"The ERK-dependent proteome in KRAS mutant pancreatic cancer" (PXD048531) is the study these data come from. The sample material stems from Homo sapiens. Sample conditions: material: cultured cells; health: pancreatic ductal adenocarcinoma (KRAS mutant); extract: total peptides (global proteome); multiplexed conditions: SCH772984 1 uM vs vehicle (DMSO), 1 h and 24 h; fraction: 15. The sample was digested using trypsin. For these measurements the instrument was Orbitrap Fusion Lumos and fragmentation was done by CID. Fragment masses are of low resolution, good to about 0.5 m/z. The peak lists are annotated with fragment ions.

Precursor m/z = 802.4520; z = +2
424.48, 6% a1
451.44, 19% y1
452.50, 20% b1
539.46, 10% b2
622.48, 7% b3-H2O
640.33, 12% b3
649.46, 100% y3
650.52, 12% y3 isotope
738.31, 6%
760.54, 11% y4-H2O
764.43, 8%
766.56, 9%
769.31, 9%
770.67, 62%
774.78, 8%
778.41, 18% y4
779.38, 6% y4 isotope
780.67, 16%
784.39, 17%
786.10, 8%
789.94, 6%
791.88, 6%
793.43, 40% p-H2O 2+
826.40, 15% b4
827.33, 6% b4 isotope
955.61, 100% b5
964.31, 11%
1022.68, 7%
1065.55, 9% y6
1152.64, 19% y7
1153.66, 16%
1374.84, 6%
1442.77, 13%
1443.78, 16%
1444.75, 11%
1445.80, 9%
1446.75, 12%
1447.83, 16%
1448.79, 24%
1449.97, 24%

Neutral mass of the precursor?
The neutral mass is 1602.889 Da, from (m/z − 1.00728) × 2.

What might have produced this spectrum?
1. [+304.2071]-FSTWEPTK[+304.2071] | 0.99